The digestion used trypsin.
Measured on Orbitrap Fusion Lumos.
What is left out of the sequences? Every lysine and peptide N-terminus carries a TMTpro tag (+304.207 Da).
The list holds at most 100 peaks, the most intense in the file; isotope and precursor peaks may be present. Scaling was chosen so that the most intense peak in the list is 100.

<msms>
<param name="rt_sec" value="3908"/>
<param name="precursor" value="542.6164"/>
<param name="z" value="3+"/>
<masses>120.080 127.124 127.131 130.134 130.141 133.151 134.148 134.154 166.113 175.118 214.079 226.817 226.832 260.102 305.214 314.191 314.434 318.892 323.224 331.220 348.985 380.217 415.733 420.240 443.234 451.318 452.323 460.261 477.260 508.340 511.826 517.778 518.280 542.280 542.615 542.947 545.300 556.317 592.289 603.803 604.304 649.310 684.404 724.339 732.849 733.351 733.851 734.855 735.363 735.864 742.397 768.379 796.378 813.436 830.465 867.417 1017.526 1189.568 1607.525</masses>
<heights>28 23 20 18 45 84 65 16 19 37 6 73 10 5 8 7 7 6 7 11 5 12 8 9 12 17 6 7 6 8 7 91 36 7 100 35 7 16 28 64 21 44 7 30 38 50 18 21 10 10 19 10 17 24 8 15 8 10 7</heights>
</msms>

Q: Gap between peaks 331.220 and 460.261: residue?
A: The match is glutamate (E): gap 129.041, residue mass 129.043.

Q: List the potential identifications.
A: DGDGFAWIERR, fairly confident, 85% / DGDGFAWLERR, doubtful, 10%
The I/L forms fit the peaks equally well.

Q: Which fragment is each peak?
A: 120.080 immonium F, 127.124 reporter ion, 127.131 reporter ion, 130.134 reporter ion, 130.141 reporter ion, 133.151 reporter ion, 134.148 reporter ion, 134.154 reporter ion, 166.113 y2 2+, 175.118 y1, 305.214 whole tag, 314.191 y2-NH3, 331.220 y2, 380.217 y5 2+, 415.733 y6 2+, 420.240 b1, 443.234 y3-NH3, 460.261 y3, 477.260 b2, 517.778 y8 2+, 518.280 y8 2+ iso1, 542.615 precursor 3+, 542.947 precursor 3+ iso1, 556.317 y4-NH3, 592.289 b3, 603.803 y10 2+, 604.304 y10 2+ iso1, 649.310 b4, 742.397 y5-NH3, 768.379 a5, 796.378 b5, 813.436 y6-NH3, 830.465 y6, 867.417 b6, 1017.526 y8-NH3, 1189.568 y10-NH3

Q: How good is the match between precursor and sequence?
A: The calculated value is m/z 542.6167, and the resulting error is -0.5 ppm.

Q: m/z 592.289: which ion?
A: The ion at m/z 592.289 is b3, corresponding to the first 3 residues (DGD), charge 1+.

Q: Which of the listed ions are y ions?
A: y1, y2, y3, y5, y6, y8 and y10.